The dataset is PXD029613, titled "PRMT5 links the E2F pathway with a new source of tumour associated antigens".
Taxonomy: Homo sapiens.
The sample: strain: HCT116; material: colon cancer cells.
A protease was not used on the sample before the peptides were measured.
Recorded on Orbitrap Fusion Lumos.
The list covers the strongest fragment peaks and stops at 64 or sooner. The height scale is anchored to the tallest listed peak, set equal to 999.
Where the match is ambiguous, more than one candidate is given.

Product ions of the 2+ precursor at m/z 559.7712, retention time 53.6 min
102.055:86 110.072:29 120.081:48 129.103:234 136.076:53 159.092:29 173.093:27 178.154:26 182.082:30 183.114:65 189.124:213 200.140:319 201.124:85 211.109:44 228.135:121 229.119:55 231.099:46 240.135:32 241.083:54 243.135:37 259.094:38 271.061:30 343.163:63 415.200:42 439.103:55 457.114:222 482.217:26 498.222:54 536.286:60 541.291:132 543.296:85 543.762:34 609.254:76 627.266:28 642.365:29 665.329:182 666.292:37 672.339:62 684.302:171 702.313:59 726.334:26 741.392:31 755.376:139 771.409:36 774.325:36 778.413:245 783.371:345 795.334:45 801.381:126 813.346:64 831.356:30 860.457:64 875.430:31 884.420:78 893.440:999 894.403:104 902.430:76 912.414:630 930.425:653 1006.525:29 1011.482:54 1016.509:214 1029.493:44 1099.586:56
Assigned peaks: 189.124 [y2], 860.457 [y7], 259.094 [b2], 702.313 [b5], 801.381 [b6], 930.425 [b7], 1029.493 [b8], 241.083 [b2-H2O], 498.222 [b4-H2O], 684.302 [b5-H2O], 783.371 [b6-H2O], 912.414 [b7-H2O], 1011.482 [b8-H2O], 102.055 [a1], 231.099 [a2], 902.430 [a7], 415.200 [internal WVE], 543.296 [internal EKWV], 159.092 [Imm-W]
Best candidate: EEEKWVEVA (very high)
PTMs: none | Molecular formula: C50H75N11O18 | Calculated mass: 1117.5292 Da | Mass error: -1.2 ppm | Bond coverage: 5 of 8 | Protein match: Actin-binding protein IPP (IPP, Q9Y573) | Protein positions: 509-517 | Organism: Homo sapiens